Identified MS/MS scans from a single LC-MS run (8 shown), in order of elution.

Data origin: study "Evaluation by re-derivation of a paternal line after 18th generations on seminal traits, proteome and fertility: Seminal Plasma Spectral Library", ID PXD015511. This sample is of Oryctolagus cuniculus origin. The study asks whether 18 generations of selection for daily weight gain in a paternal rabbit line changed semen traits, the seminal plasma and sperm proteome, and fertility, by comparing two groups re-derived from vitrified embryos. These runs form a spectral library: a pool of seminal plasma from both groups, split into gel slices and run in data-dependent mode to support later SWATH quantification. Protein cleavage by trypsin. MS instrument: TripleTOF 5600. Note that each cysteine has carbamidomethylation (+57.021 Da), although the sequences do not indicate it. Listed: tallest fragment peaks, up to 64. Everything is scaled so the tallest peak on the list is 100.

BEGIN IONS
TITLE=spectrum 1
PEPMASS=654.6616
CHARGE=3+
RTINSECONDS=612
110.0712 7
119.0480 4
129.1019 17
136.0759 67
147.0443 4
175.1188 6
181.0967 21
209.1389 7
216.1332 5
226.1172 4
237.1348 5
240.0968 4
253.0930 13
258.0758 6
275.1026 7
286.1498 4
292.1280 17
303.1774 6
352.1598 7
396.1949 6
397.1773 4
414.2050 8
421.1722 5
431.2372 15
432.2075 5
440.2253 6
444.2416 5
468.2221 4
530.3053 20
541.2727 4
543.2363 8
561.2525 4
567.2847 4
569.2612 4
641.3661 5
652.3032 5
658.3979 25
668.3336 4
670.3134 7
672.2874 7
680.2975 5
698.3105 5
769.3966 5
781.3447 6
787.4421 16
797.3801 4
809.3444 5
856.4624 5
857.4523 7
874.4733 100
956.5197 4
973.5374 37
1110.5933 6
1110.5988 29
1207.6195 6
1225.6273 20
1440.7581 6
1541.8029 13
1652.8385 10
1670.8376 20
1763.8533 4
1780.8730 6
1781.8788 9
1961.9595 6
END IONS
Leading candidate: YQETSKDHVSEKVQQR, 99%
Chemical formula: C82H132N26O30
Calculated monoisotopic mass: 1960.9603 Da
Error: +1.4 ppm
Matched intensity: 76%
Bond coverage: 13 of 15
Protein match: Uncharacterized protein (U3KPB9)
Location: 591-606
Protein's organism: Oryctolagus cuniculus
Order taken from the database: Y1-Q2, S5-K6
Fragment matches: 874.4733 -> y7, 136.0759 -> immonium Y, 973.5374 -> y8, 1110.5988 -> y9, 658.3979 -> y5, 1670.8376 -> y14, 1225.6273 -> y10, 530.3053 -> y4, 292.1280 -> b2, 787.4421 -> y6, 431.2372 -> y3, 1541.8029 -> y13, 253.0930 -> int. DH, 1652.8385 -> y14-H2O, 1781.8788 -> y15-NH3, 414.2050 -> y3-NH3, 352.1598 -> int. DHV, 275.1026 -> b2-NH3, 857.4523 -> y7-NH3, 110.0712 -> immonium H, 209.1389 -> int. HV-CO, 175.1188 -> y1, 303.1774 -> y2, 1207.6195 -> y10-H2O, 1440.7581 -> y12, 1961.9595 -> parent, 444.2416 -> int. VSEK, 216.1332 -> int. SK, 421.1722 -> b3, 856.4624 -> y7-H2O, 641.3661 -> y5-NH3, 237.1348 -> int. HV, 432.2075 -> int. TSKD, 286.1498 -> y2-NH3, 956.5197 -> y8-NH3, 468.2221 -> int. SKDH

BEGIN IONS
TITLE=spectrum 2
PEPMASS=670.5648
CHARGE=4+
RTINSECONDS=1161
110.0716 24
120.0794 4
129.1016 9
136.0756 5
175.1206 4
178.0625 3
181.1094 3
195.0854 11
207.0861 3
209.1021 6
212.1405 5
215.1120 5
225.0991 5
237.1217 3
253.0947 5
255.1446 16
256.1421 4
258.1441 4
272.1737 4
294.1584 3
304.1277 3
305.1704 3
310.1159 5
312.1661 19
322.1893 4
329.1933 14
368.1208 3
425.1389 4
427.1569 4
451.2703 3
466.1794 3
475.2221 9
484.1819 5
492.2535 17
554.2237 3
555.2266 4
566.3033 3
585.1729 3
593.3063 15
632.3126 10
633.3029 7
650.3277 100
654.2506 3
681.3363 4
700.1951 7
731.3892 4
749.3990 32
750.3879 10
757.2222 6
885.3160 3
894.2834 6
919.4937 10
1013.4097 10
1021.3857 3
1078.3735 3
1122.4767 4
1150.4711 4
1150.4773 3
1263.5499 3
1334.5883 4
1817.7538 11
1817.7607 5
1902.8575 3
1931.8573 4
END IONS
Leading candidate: KKGHDDCGDHLAHSSDGLVGTYGPR, 99%
Chemical formula: C111H171N37O39S
Calculated monoisotopic mass: 2678.2256 Da
Error: +1.7 ppm
Matched intensity: 78%
Bond coverage: 17 of 24
Protein match: CUB domain-containing protein (LOC103351441, A0A5F9C668)
Location: 425-449
Protein's organism: Oryctolagus cuniculus
Order taken from the database: G3-H4, C7-D9, H13-D16
Fragment matches: 650.3277 -> y6, 749.3990 -> y7, 110.0716 -> immonium H, 312.1661 -> y3-NH3, 492.2535 -> y4, 255.1446 -> y2-NH3, 593.3063 -> y5, 329.1933 -> y3, 195.0854 -> int. GH, 632.3126 -> y6-H2O, 1013.4097 -> b9, 919.4937 -> y9, 129.1016 -> b2++, 475.2221 -> y4-NH3, 633.3029 -> y6-NH3, 209.1021 -> int. AH, 225.0991 -> int. HS, 136.0756 -> immonium Y, 253.0947 -> int. HD, 310.1159 -> int. GHD, 1817.7607 -> b17, 322.1893 -> int. HLA, 427.1569 -> int. HSSD, 1334.5883 -> b12, 272.1737 -> y2, 425.1389 -> int. GHDD, 1122.4767 -> a10, 1150.4711 -> b10, 175.1206 -> y1, 681.3363 -> b6, 258.1441 -> int. VGT, 731.3892 -> y7-H2O, 1263.5499 -> b11, 181.1094 -> int. AH-CO, 451.2703 -> b4, 368.1208 -> int. HDD, 207.0861 -> int. HS-H2O, 566.3033 -> b5

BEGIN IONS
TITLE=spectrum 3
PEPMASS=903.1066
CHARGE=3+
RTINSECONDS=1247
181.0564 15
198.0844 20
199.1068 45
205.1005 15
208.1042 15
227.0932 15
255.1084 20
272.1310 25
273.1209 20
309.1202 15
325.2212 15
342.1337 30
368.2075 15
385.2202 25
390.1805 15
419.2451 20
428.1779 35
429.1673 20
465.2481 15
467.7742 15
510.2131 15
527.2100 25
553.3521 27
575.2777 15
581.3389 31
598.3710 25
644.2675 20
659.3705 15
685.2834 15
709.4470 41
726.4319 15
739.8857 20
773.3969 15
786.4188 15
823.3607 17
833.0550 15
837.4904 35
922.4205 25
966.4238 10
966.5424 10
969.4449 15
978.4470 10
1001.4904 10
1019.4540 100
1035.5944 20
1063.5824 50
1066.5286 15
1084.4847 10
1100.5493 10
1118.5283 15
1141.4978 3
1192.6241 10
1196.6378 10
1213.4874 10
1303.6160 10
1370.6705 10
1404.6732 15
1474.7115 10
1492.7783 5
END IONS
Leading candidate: DRIPVKQPEPEDGQVPTNDQETSK, 90%
Chemical formula: C113H183N33O44
Calculated monoisotopic mass: 2706.3097 Da
Error: -4.3 ppm
Matched intensity: 47%
Bond coverage: 11 of 23
Protein match: Uncharacterized protein (U3KPB9)
Location: 432-455
Protein's organism: Oryctolagus cuniculus
Order taken from the database: D1-R2, P4-V5, P10-D12, G13-Q14, T17-K24
Fragment matches: 1019.4540 -> y9, 1063.5824 -> b9, 709.4470 -> b6, 428.1779 -> int. PTND, 837.4904 -> b7, 581.3389 -> b5, 272.1310 -> b2, 385.2202 -> b3, 527.2100 -> int. PEDGQ, 922.4205 -> y8, 255.1084 -> b2-NH3, 419.2451 -> b7++, 1035.5944 -> a9, 575.2777 -> y5-NH3, 325.2212 -> int. PVK, 465.2481 -> b4-NH3, 467.7742 -> b8++, 1118.5283 -> y10, 1303.6160 -> y12

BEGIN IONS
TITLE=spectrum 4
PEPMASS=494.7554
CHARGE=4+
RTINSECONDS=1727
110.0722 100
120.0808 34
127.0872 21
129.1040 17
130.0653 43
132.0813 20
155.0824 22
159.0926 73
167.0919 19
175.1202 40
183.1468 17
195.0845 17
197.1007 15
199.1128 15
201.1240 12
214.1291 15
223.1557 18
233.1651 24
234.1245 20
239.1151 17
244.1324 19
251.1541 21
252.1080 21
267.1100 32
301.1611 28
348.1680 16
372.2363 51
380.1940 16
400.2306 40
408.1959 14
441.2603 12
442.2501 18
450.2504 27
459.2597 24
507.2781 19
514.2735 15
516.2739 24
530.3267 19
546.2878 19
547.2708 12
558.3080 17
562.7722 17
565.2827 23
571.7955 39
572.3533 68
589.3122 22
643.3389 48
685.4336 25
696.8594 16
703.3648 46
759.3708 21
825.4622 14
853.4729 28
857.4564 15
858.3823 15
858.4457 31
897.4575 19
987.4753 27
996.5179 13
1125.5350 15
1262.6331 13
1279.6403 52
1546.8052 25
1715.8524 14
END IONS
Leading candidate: RSGVWGPLHEVGHNFQR, 90%
Chemical formula: C88H130N30O23
Calculated monoisotopic mass: 1974.9925 Da
Error: -0.0 ppm
Matched intensity: 35%
Bond coverage: 7 of 16
Protein match: Peptidase M60 domain-containing protein (A0A5F9CVN8)
Location: 55-71
Protein's organism: Oryctolagus cuniculus
Order taken from the database: R1-G3, W5-G6, P7-L8, H9-E10, V11-N14, F15-Q16
Fragment matches: 110.0722 -> immonium H, 159.0926 -> immonium W, 372.2363 -> a4, 643.3389 -> b6, 175.1202 -> y1, 400.2306 -> b4, 120.0808 -> immonium F, 858.4457 -> y15-NH3++, 853.4729 -> b8, 301.1611 -> b3, 450.2504 -> y3, 244.1324 -> int. SGV, 380.1940 -> int. LHE, 857.4564 -> y7, 1715.8524 -> y15-NH3, 547.2708 -> y4-NH3

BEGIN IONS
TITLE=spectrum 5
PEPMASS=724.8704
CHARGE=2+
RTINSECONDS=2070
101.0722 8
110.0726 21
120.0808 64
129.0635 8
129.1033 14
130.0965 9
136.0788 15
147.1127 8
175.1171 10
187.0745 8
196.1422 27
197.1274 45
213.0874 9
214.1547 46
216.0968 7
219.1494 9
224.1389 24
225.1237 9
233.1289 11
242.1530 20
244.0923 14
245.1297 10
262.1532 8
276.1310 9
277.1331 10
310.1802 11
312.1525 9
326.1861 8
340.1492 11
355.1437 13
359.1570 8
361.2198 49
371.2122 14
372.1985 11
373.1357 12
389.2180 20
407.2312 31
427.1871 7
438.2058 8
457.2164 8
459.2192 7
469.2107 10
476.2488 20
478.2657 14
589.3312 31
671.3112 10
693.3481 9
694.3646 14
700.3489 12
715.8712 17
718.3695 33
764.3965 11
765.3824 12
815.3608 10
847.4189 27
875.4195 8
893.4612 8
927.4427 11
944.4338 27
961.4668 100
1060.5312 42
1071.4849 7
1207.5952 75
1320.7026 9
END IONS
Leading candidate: QLFVNEEIDVSR, 99%
Chemical formula: C63H101N17O22
Calculated monoisotopic mass: 1447.7307 Da
Error: -3.1 ppm
Matched intensity: 62%
Bond coverage: 11 of 11
Protein match: Polymeric immunoglobulin receptor (PIGR, P01832)
Location: 341-352
Protein's organism: Oryctolagus cuniculus
Order taken from the database: none
Fragment matches: 961.4668 -> y8, 1207.5952 -> y10, 120.0808 -> immonium F, 361.2198 -> y3, 214.1547 -> a2, 1060.5312 -> y9, 718.3695 -> y6, 589.3312 -> y5, 847.4189 -> y7, 944.4338 -> y8-NH3, 224.1389 -> b2-H2O, 389.2180 -> b3, 242.1530 -> b2, 476.2488 -> y4, 715.8712 -> parent-H2O++, 244.0923 -> int. NE, 371.2122 -> b3-H2O, 373.1357 -> int. NEE, 700.3489 -> y6-H2O, 372.1985 -> b3-NH3, 175.1171 -> y1, 225.1237 -> b2-NH3, 1320.7026 -> y11, 262.1532 -> y2, 101.0722 -> a1, 1071.4849 -> b9-NH3, 459.2192 -> y4-NH3, 216.0968 -> int. NE-CO

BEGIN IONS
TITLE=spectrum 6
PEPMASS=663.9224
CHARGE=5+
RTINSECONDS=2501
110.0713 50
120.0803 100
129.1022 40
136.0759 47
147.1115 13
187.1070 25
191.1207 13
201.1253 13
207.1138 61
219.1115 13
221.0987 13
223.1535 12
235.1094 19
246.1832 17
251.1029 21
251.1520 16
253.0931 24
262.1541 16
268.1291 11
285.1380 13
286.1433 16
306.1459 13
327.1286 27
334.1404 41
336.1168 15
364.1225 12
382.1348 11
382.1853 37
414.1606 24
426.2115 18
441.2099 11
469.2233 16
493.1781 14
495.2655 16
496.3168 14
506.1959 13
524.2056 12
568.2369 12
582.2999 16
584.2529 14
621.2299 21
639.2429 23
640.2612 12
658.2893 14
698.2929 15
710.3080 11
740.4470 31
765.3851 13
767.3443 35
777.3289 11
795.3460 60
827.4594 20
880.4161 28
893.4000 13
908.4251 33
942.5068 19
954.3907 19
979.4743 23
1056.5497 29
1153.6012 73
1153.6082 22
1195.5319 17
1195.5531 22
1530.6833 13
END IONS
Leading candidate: LKEQEHDVTDYGDLSFADVPNDSPFHIVK, 90%
Chemical formula: C148H219N37O50
Calculated monoisotopic mass: 3314.5732 Da
Error: +0.7 ppm
Matched intensity: 50%
Bond coverage: 12 of 28
Protein match: Arginase-1 (ARG1, Q95KM0)
Location: 40-68
Protein's organism: Oryctolagus cuniculus
Order taken from the database: L1-H6, T9-D10, Y11-D13, L14-V19, D22-S23, P24-F25, H26-I27
Fragment matches: 120.0803 -> immonium F, 1153.6012 -> y10, 110.0713 -> immonium H, 136.0759 -> immonium Y, 334.1404 -> int. FAD, 129.1022 -> y1-H2O, 382.1853 -> int. PFH, 740.4470 -> y6, 1056.5497 -> y9, 880.4161 -> b7, 327.1286 -> int. PND, 414.1606 -> int. PNDS, 979.4743 -> b8, 1195.5531 -> b10, 942.5068 -> y8, 246.1832 -> y2, 469.2233 -> int. SPFH, 336.1168 -> int. DYG, 496.3168 -> y4, 765.3851 -> b6, 1530.6833 -> b13, 147.1115 -> y1, 306.1459 -> int. SFA, 364.1225 -> int. EHD-H2O, 382.1348 -> int. EHD

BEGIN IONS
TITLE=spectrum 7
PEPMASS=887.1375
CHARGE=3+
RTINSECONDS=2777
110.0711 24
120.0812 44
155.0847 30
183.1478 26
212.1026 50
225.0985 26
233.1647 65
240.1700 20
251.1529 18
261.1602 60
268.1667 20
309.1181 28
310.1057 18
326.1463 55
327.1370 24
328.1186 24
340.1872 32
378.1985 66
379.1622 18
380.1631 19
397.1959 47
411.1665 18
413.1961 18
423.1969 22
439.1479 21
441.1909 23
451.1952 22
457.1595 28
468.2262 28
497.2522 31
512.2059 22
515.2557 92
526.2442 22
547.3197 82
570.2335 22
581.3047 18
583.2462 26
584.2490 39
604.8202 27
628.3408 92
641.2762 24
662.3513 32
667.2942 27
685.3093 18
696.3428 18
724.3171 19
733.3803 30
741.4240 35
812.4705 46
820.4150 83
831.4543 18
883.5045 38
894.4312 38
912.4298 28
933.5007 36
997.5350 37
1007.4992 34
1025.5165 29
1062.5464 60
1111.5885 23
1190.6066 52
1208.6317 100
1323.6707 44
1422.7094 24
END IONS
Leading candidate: GLGPIEEDTILVVDPNNAAILHSSGK, 99%
Chemical formula: C116H191N31O40
Calculated monoisotopic mass: 2658.3865 Da
Error: +1.6 ppm
Matched intensity: 44%
Bond coverage: 14 of 25
Protein match: Peptidylglycine alpha-amidating monooxygenase (PAM, G1SFR5)
Location: 552-577
Protein's organism: Oryctolagus cuniculus
Order taken from the database: G1-E7, D8-T9, L11-V12, S23-K26
Fragment matches: 1208.6317 -> y12, 515.2557 -> y5, 628.3408 -> y6, 378.1985 -> y4, 326.1463 -> int. PNN, 1190.6066 -> y12-H2O, 812.4705 -> y8, 1323.6707 -> y13, 894.4312 -> b9-H2O, 883.5045 -> y9, 997.5350 -> y10, 741.4240 -> y7, 1007.4992 -> b10-H2O, 340.1872 -> int. PIE, 497.2522 -> y5-H2O, 1025.5165 -> b10, 912.4298 -> b9, 604.8202 -> y12++, 1422.7094 -> y14, 110.0711 -> immonium H, 1111.5885 -> y11, 268.1667 -> int. LGP, 696.3428 -> b7, 581.3047 -> int. PNNAAI

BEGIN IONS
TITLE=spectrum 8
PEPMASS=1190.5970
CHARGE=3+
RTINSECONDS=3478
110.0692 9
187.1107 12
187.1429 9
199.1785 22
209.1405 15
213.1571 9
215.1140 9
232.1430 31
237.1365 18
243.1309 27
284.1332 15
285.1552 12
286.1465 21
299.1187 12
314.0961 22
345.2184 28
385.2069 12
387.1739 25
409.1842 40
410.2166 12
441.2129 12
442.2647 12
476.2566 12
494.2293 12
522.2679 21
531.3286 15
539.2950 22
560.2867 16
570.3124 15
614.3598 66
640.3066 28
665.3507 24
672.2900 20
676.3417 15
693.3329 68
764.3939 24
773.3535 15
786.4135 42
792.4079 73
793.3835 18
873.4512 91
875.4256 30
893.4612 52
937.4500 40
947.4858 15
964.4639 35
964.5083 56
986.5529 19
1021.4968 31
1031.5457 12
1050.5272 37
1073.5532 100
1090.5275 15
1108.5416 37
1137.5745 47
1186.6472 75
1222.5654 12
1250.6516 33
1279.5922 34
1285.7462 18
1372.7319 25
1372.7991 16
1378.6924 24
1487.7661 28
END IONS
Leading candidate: HVGDLGNVTAGSNGVADVLIEDSVISLSGDM[Oxidation]SVIGR, 99%
Chemical formula: C149H249N43O56S
Calculated monoisotopic mass: 3568.7679 Da
Error: +0.4 ppm
Matched intensity: 62%
Bond coverage: 19 of 35
Protein match: Superoxide dismutase [Cu-Zn] (SOD1, P09212)
Location: 80-115
Protein's organism: Oryctolagus cuniculus
Order taken from the database: H1-V2, G3-D4, G6-N7, A10-G11, A16-V24, S28-G29, D30-M31, S32-V33, G35-R36
Fragment matches: 873.4512 -> y9-CH4SO, 1186.6472 -> y12-CH4SO, 792.4079 -> b8, 693.3329 -> b7, 614.3598 -> y6-CH4SO, 893.4612 -> b9, 1137.5745 -> y11, 786.4135 -> y8-CH4SO, 409.1842 -> b4, 937.4500 -> y9, 1050.5272 -> y10, 1108.5416 -> b12, 1279.5922 -> b14, 1250.6516 -> y12, 1021.4968 -> b11, 232.1430 -> y2, 875.4256 -> b9-H2O, 345.2184 -> y3, 640.3066 -> b14++, 1487.7661 -> y30-NH3++, 1378.6924 -> b15, 522.2679 -> b5, 793.3835 -> y7, 237.1365 -> b2, 560.2867 -> y11-H2O++, 209.1405 -> a2, 531.3286 -> y5, 1090.5275 -> b12-H2O, 285.1552 -> int. LGN, 385.2069 -> int. VGDL, 1222.5654 -> b13, 110.0692 -> immonium H, 215.1140 -> y2-NH3